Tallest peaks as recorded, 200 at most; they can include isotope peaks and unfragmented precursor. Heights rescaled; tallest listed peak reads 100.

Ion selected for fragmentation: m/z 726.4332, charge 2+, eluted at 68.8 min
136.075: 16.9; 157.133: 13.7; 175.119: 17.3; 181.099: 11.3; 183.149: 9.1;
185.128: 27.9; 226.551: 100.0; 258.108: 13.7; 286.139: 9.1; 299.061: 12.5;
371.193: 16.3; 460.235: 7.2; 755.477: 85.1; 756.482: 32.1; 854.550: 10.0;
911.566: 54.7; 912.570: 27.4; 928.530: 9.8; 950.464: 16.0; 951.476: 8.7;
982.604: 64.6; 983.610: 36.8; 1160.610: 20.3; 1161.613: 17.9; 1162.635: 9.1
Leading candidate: LAADVAGVPTVIIGR
Est. probability: 99%
Chemical formula: C65H114N18O19
Monoisotopic mass: 1450.8508 Da
Mass error: +0.7 ppm
Share of listed intensity explained: 63%
Cleavages seen: 7 of 14
Precursor neutral mass: 1450.852 Da
Interpreted peaks:
157.133 → a2
175.119 → y1
185.128 → b2
258.108 → int. AAD
286.139 → int. ADV
371.193 → b4
755.477 → y7
756.482 → y7 M+1
854.550 → y8
911.566 → y9
912.570 → y9 M+1
982.604 → y10
983.610 → y10 M+1

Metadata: Experimental condition: material: tomb wall material. The protein sample was treated with trypsin for digestion. Spectra were acquired by HCD fragmentation; the instrument was Orbitrap Exploris 480.